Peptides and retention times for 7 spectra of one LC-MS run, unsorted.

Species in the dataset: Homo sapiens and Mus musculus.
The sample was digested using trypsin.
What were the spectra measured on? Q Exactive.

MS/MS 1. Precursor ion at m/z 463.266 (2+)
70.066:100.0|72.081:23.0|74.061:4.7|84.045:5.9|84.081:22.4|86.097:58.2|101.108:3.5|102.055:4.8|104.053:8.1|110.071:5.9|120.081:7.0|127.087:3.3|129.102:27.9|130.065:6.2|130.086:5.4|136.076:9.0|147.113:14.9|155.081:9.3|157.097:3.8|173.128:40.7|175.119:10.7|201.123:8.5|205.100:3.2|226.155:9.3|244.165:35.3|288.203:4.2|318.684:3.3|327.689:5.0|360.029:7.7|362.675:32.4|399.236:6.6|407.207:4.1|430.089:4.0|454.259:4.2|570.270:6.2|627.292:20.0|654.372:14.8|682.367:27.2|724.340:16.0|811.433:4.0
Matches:
* ERLPWPK (prob. 95%)
Peak labels:
70.066:100.0 immonium P|72.081:23.0 none|74.061:4.7 none|84.045:5.9 immonium E-H2O|84.081:22.4 immonium K-NH3|86.097:58.2 immonium L/I|101.108:3.5 immonium K|102.055:4.8 a1|104.053:8.1 none|110.071:5.9 none|120.081:7.0 none|127.087:3.3 none|129.102:27.9 y1-H2O|130.065:6.2 none|130.086:5.4 y1-NH3|136.076:9.0 none|147.113:14.9 y1|155.081:9.3 none|157.097:3.8 none|173.128:40.7 none|175.119:10.7 none|201.123:8.5 none|205.100:3.2 none|226.155:9.3 y2-H2O|244.165:35.3 y2|288.203:4.2 none|318.684:3.3 none|327.689:5.0 none|360.029:7.7 none|362.675:32.4 none|399.236:6.6 b3|407.207:4.1 none|430.089:4.0 none|454.259:4.2 prec-H2O^2|570.270:6.2 none|627.292:20.0 none|654.372:14.8 a5|682.367:27.2 b5|724.340:16.0 none|811.433:4.0 none
Apparently also in the isolation window: SLPGYMTR (2+), giving 175.119 = y1, 201.123 = b2, 407.207 = y3, 570.270 = y4, 627.292 = y5, 724.340 = y6
Eluted at 63.6 min

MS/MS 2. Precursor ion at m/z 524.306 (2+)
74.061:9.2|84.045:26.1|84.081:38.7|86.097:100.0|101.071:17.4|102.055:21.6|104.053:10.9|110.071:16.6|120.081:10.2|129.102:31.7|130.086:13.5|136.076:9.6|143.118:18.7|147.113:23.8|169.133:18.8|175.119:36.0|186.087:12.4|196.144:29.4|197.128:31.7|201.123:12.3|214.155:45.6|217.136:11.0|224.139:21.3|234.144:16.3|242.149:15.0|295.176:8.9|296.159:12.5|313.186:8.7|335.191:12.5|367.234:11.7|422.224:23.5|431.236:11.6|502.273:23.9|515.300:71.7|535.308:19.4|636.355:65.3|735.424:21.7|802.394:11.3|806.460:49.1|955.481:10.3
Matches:
* QLAVTLSTSK (prob. 99%)
Peak labels:
74.061:9.2 immonium T|84.045:26.1 immonium Q-NH3|84.081:38.7 immonium K-NH3|86.097:100.0 immonium L/I|101.071:17.4 a1|102.055:21.6 none|104.053:10.9 none|110.071:16.6 none|120.081:10.2 none|129.102:31.7 y1-H2O|130.086:13.5 y1-NH3|136.076:9.6 none|143.118:18.7 none|147.113:23.8 y1|169.133:18.8 none|175.119:36.0 none|186.087:12.4 none|196.144:29.4 none|197.128:31.7 none|201.123:12.3 int(VT)|214.155:45.6 a2|217.136:11.0 none|224.139:21.3 b2-H2O|234.144:16.3 y2|242.149:15.0 b2|295.176:8.9 b3-H2O|296.159:12.5 b3-NH3|313.186:8.7 b3|335.191:12.5 y3|367.234:11.7 none|422.224:23.5 y4|431.236:11.6 none|502.273:23.9 none|515.300:71.7 prec-H2O^2|535.308:19.4 y5|636.355:65.3 y6|735.424:21.7 y7|802.394:11.3 none|806.460:49.1 y8|955.481:10.3 none
Eluted at 62.6 min

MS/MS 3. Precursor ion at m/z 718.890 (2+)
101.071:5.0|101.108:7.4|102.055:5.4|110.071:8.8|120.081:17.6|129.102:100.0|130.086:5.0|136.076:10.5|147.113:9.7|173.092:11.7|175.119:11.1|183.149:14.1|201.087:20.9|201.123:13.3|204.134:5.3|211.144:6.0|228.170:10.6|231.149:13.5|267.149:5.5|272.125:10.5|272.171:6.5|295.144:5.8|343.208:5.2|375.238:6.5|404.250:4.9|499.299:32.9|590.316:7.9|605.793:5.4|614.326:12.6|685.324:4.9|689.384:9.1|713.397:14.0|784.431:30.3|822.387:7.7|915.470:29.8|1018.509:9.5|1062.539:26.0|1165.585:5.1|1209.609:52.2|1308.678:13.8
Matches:
* KVFFMAVDGVAPR (prob. 99%)
Peak labels:
101.071:5.0 none|101.108:7.4 a1|102.055:5.4 none|110.071:8.8 none|120.081:17.6 immonium F|129.102:100.0 none|130.086:5.0 none|136.076:10.5 none|147.113:9.7 none|173.092:11.7 none|175.119:11.1 y1|183.149:14.1 none|201.087:20.9 none|201.123:13.3 none|204.134:5.3 none|211.144:6.0 b2-NH3|228.170:10.6 b2|231.149:13.5 none|267.149:5.5 int(FF-CO)|272.125:10.5 int(VDG)|272.171:6.5 y2|295.144:5.8 int(FF)|343.208:5.2 y3|375.238:6.5 b3|404.250:4.9 none|499.299:32.9 y5|590.316:7.9 none|605.793:5.4 none|614.326:12.6 y6|685.324:4.9 none|689.384:9.1 none|713.397:14.0 y7|784.431:30.3 y8|822.387:7.7 none|915.470:29.8 y9|1018.509:9.5 none|1062.539:26.0 y10|1165.585:5.1 none|1209.609:52.2 y11|1308.678:13.8 y12
Eluted at 98.8 min

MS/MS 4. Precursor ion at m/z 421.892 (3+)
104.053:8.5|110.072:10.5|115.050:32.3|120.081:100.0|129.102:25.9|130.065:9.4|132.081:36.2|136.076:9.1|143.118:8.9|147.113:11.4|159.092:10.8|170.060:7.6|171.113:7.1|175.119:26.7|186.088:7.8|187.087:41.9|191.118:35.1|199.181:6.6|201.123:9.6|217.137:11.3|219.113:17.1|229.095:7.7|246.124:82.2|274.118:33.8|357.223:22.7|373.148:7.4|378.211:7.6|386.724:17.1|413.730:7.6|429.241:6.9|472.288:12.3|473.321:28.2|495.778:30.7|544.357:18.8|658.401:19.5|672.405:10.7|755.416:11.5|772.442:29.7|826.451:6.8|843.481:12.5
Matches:
* SWFANNAGLKR (prob. 99%)
Peak labels:
104.053:8.5 none|110.072:10.5 none|115.050:32.3 none|120.081:100.0 immonium F|129.102:25.9 none|130.065:9.4 none|132.081:36.2 none|136.076:9.1 none|143.118:8.9 int(GL-CO)|147.113:11.4 none|159.092:10.8 immonium W|170.060:7.6 none|171.113:7.1 int(GL)|175.119:26.7 y1|186.088:7.8 int(AN)|187.087:41.9 none|191.118:35.1 int(FA-CO)|199.181:6.6 none|201.123:9.6 none|217.137:11.3 none|219.113:17.1 int(FA)|229.095:7.7 int(NN)|246.124:82.2 a2|274.118:33.8 b2|357.223:22.7 none|373.148:7.4 none|378.211:7.6 y7-NH3^2|386.724:17.1 y7^2|413.730:7.6 y8-NH3^2|429.241:6.9 none|472.288:12.3 none|473.321:28.2 y4|495.778:30.7 y9^2|544.357:18.8 y5|658.401:19.5 y6|672.405:10.7 none|755.416:11.5 y7-NH3|772.442:29.7 y7|826.451:6.8 y8-NH3|843.481:12.5 y8
Eluted at 70.8 min

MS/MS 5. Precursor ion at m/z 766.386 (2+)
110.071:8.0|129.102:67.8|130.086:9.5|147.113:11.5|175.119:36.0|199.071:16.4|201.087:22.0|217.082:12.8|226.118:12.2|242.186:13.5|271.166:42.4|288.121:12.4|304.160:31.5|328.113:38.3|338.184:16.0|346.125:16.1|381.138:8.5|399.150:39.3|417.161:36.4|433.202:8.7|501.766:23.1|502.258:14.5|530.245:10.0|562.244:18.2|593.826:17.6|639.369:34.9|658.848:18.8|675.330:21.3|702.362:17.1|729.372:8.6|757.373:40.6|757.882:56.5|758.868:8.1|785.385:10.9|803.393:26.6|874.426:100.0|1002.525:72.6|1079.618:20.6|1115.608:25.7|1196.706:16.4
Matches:
* ESEALKAQLEEER (prob. 99%)
Peak labels:
110.071:8.0 none|129.102:67.8 none|130.086:9.5 none|147.113:11.5 none|175.119:36.0 y1|199.071:16.4 b2-H2O|201.087:22.0 int(EA)|217.082:12.8 b2|226.118:12.2 none|242.186:13.5 int(LK)|271.166:42.4 none|288.121:12.4 int(SEA)|304.160:31.5 y2|328.113:38.3 b3-H2O|338.184:16.0 none|346.125:16.1 b3|381.138:8.5 none|399.150:39.3 b4-H2O|417.161:36.4 b4|433.202:8.7 y3|501.766:23.1 y8^2|502.258:14.5 none|530.245:10.0 b5|562.244:18.2 y4|593.826:17.6 y10^2|639.369:34.9 none|658.848:18.8 none|675.330:21.3 y5|702.362:17.1 none|729.372:8.6 b7|757.373:40.6 prec-H2O^2|757.882:56.5 prec-NH3^2|758.868:8.1 none|785.385:10.9 y6-H2O|803.393:26.6 y6|874.426:100.0 y7|1002.525:72.6 y8|1079.618:20.6 none|1115.608:25.7 y9|1196.706:16.4 none
Eluted at 57.9 min

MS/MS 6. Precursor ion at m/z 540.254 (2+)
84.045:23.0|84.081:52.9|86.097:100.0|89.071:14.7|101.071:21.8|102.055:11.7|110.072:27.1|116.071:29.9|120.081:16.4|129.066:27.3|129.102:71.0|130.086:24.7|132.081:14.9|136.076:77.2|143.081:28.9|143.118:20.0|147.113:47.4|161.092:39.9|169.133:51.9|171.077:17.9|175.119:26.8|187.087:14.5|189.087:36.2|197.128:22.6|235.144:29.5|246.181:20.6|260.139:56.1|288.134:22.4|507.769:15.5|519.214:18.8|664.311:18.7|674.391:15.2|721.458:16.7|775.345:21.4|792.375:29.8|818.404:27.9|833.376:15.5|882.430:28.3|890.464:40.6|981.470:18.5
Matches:
* TWQDSDTVK (prob. 99%)
Peak labels:
84.045:23.0 immonium Q-NH3|84.081:52.9 immonium K-NH3|86.097:100.0 none|89.071:14.7 none|101.071:21.8 immonium Q|102.055:11.7 none|110.072:27.1 none|116.071:29.9 none|120.081:16.4 none|129.066:27.3 none|129.102:71.0 y1-H2O|130.086:24.7 y1-NH3|132.081:14.9 none|136.076:77.2 none|143.081:28.9 none|143.118:20.0 none|147.113:47.4 y1|161.092:39.9 none|169.133:51.9 none|171.077:17.9 none|175.119:26.8 none|187.087:14.5 none|189.087:36.2 none|197.128:22.6 none|235.144:29.5 none|246.181:20.6 y2|260.139:56.1 a2|288.134:22.4 b2|507.769:15.5 none|519.214:18.8 none|664.311:18.7 y6|674.391:15.2 none|721.458:16.7 none|775.345:21.4 y7-NH3|792.375:29.8 y7|818.404:27.9 none|833.376:15.5 none|882.430:28.3 none|890.464:40.6 none|981.470:18.5 none
Eluted at 45.6 min

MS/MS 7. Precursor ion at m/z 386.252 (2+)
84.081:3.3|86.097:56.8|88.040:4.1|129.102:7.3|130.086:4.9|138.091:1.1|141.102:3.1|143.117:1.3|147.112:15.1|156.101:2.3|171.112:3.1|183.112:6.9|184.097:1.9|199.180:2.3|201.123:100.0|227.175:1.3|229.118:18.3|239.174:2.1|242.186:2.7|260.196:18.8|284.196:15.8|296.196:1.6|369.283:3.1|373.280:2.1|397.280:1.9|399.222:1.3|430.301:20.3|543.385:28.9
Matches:
* DLLGIIK (prob. 85%)
* DLLGLLK (prob. 10%)
The sequence fits with Ile and with Leu.
Peak labels for the leading candidate:
84.081:3.3 immonium K-NH3|86.097:56.8 immonium L/I|88.040:4.1 a1|129.102:7.3 y1-H2O|130.086:4.9 y1-NH3|138.091:1.1 none|141.102:3.1 none|143.117:1.3 int(LG-CO)|147.112:15.1 y1|156.101:2.3 none|171.112:3.1 int(LG)|183.112:6.9 none|184.097:1.9 none|199.180:2.3 int(LL-CO)|201.123:100.0 a2|227.175:1.3 int(LL)|229.118:18.3 b2|239.174:2.1 none|242.186:2.7 y2-H2O|260.196:18.8 y2|284.196:15.8 int(LLG)|296.196:1.6 none|369.283:3.1 none|373.280:2.1 y3|397.280:1.9 int(LLGI)|399.222:1.3 b4|430.301:20.3 y4|543.385:28.9 y5
Eluted at 113.5 min